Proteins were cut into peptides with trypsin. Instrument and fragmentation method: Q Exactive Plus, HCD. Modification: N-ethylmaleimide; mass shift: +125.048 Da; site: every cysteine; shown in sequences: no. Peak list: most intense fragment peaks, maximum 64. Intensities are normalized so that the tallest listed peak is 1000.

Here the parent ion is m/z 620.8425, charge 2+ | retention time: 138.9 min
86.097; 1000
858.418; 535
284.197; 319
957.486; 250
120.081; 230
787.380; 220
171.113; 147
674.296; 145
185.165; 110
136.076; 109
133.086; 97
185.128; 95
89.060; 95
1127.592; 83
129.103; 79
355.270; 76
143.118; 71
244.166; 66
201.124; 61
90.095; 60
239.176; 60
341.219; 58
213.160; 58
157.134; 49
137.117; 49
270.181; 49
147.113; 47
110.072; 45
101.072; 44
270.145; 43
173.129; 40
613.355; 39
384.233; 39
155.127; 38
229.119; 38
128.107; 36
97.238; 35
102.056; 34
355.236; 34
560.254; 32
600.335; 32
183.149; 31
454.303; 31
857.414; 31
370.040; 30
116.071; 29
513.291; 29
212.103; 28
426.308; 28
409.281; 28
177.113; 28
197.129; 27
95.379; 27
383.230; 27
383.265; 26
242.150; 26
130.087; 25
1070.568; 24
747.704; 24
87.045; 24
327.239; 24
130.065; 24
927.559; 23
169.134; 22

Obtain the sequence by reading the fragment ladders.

The precursor at m/z 620.8425, charge 2+, has a neutral mass of 1239.670 Da.

y ions, from the C-terminus, starting at water plus a proton (19.018):
y1 185.128: +166.110 = R(+10.01)
y3 560.254: +375.126 = possibly C(+125.05) + F
y4 674.296: +114.042 = N
y5 787.380: +113.084 = L/I
y6 858.418: +71.038 = A
y7 957.486: +99.068 = V
y8 1070.568: +113.082 = L/I
y9 1127.592: +57.024 = G
What is left from the last y ion to MH+: 113.09 = L/I

Reading from the N-terminal end, the b series starts at a proton (1.007):
b2 171.113: +170.106 = possibly A + V, or G + L/I
b3 284.197: +113.084 = L/I
b4 383.265: +99.068 = V
b5 454.303: +71.038 = A

Result: LGLVALN<375.126>R[+10.0083], incomplete where a mass is shown. L stands for leucine or isoleucine, which have the same mass.

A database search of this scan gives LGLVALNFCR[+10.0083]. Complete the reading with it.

FC[+125.0477] accounts for the 375.126 gap (calc. 375.125).
The peptide's calculated mass is 1239.667 Da.

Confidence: very high, 99%
Marked peaks:
- 86.097: imm L/I
- 120.081: imm F
- 143.118: a2
- 171.113: b2
- 185.128: y1
- 185.165: internal LV-CO
- 213.160: internal LV
- 270.181: internal GLV
- 284.197: b3
- 341.219: internal GLVA
- 355.270: a4
- 383.265: b4
- 426.308: a5
- 454.303: b5
- 560.254: y3
- 674.296: y4
- 787.380: y5
- 858.418: y6
- 957.486: y7
- 1070.568: y8
- 1127.592: y9